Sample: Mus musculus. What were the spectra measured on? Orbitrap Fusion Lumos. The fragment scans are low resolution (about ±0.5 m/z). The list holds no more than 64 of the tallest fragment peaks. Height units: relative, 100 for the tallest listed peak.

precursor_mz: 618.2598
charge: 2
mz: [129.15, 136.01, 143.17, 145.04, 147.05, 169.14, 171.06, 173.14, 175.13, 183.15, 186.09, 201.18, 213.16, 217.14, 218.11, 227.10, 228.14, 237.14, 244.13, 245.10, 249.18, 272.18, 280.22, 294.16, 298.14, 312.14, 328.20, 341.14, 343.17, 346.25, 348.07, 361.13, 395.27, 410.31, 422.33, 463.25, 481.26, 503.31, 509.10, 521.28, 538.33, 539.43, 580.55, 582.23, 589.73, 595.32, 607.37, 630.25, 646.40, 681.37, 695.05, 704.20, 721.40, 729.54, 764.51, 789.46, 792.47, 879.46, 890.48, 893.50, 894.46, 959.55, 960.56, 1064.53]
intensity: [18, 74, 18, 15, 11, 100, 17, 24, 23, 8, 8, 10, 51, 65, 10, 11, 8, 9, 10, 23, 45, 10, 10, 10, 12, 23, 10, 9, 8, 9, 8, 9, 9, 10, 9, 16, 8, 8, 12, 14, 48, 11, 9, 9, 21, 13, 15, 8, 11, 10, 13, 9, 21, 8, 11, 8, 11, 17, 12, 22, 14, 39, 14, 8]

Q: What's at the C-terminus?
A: Glycine, i.e. G.

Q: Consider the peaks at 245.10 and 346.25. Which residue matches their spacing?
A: Delta = 101.15; match: threonine (T) (residue mass 101.05).

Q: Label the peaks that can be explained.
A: y(2) = 213.16, a(2) = 217.14, b(2)-H2O = 227.10, b(2) = 245.10, y(3)-H2O = 294.16, y(3) = 312.14, b(3)-H2O = 328.20, b(3) = 346.25, y(7)^2+ = 410.31, y(5) = 538.33, y(5) isotope = 539.43, y(6)-H3PO4 = 607.37, y(7)-H3PO4 = 721.40, y(8)-H3PO4 = 792.47, y(8) = 890.48, y(9)-H3PO4 = 893.50, y(9)-H3PO4 isotope = 894.46

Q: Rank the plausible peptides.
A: LMTANS[+79.9663]PEVHG
Certainty: 99%
Other contenders: none found

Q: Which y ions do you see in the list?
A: y2, y3, y5, y7 and y8.